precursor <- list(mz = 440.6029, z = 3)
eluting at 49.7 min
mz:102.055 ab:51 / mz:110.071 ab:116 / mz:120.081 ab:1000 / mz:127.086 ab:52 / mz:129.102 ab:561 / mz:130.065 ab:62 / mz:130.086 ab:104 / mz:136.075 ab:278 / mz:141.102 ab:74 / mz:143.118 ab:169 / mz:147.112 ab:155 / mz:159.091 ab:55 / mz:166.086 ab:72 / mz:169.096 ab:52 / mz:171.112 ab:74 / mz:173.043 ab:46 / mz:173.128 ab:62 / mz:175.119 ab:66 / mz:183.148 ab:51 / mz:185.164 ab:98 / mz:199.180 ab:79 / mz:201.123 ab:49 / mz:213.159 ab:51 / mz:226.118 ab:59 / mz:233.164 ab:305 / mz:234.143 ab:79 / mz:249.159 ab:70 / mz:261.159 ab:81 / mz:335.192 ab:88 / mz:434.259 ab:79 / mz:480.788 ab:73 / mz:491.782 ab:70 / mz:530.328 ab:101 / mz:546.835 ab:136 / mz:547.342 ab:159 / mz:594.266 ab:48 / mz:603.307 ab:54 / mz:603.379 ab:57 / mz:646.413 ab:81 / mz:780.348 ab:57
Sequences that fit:
1. FLVADKVIVTSK, high, 99%
Modifications: none
Elemental formula: C62H106N14O17
Bonds covered: 8 of 11
Taxon: Homo sapiens
Measured neutral mass: 1318.787 Da
Matched peaks: immonium F 120.081, y1-H2O 129.102, y1-NH3 130.086, internal VA-CO 143.118, y1 147.112, internal VA 171.112, internal VT-CO 173.128, internal LV-CO 185.164, internal VT 201.123, internal LV 213.159, a2 233.164, y2 234.143, b2 261.159, y3 335.192, y4 434.259, y9^2 480.788, y10^2 530.328, y5 547.342, y6 646.413

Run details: The biological material was derived from Homo sapiens. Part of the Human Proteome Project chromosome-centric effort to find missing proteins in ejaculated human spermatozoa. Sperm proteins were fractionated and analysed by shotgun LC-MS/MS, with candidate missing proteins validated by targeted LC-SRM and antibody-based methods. Recorded for this sample: material: ejaculated spermatozoa. Which fragmentation method? HCD.